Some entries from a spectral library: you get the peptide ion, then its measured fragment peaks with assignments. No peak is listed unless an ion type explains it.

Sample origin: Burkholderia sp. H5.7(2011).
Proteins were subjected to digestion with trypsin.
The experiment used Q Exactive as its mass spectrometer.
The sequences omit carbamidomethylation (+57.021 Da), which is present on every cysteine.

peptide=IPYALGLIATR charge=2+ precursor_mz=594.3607
977.576 <58.5> (y9);
814.514 <76.0> (y8);
743.475 <50.0> (y7);
630.390 <73.5> (y6);
573.371 <5.3> (y5);
537.818 <34.2> (y10++);
460.285 <7.5> (y4);
445.243 <19.0> (b4);
417.246 <8.6> (a4);
347.202 <6.0> (y3);
332.159 <41.8> (int(PYA));
261.122 <28.8> (int(PY));
233.128 <45.5> (int(PY-CO));
211.143 <17.7> (b2);
185.128 <7.3> (int(AL));
183.149 <22.6> (a2);
175.118 <7.3> (y1);
157.133 <18.4> (int(AL-CO));
136.075 <24.9> (Y immonium);
86.097 <100.0> (L/I immonium)
Certainty: confident, 99%

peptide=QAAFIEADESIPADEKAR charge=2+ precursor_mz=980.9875
1761.845 <6.6> (y16);
1690.796 <6.4> (y15);
1543.752 <20.8> (y14);
1430.681 <50.0> (y13);
1412.665 <5.9> (y13-H2O);
1301.624 <38.9> (y12);
1230.587 <22.6> (y11);
1115.560 <22.6> (y10);
986.521 <23.1> (y9);
971.980 <33.6> (prec-H2O++);
899.502 <7.6> (y8);
845.920 <4.6> (y15++);
786.411 <100.0> (y7);
643.308 <5.4> (b6-NH3);
531.289 <6.2> (b5);
514.268 <13.4> (b5-NH3);
503.294 <25.7> (y4);
418.208 <18.1> (b4);
401.182 <22.0> (b4-NH3);
374.248 <4.4> (y3);
271.140 <25.9> (b3);
200.103 <19.3> (b2);
175.119 <5.3> (y1)
Certainty: confident, 98%

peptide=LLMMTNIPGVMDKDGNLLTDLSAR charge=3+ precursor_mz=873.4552
1801.904 <10.1> (y17);
1175.618 <31.2> (y11 iso1);
1174.611 <22.0> (y11);
1060.591 <31.6> (y10 iso1);
1059.581 <26.1> (y10);
901.464 <57.5> (y17++);
892.953 <10.5> (y17-NH3++);
775.428 <26.6> (y7);
662.348 <32.7> (y6);
628.312 <10.6> (int(PGVMDK));
561.299 <11.0> (y5);
500.217 <19.8> (int(PGVMD));
478.178 <10.6> (int(MMTN));
460.223 <10.9> (int(MTNI));
446.272 <38.1> (y4);
358.217 <26.3> (b3);
347.138 <14.8> (int(MTN));
333.190 <10.3> (y3);
329.183 <8.5> (int(TNI));
254.150 <23.5> (int(PGV));
227.176 <100.0> (b2);
199.181 <87.3> (a2)
Certainty: confident, 99%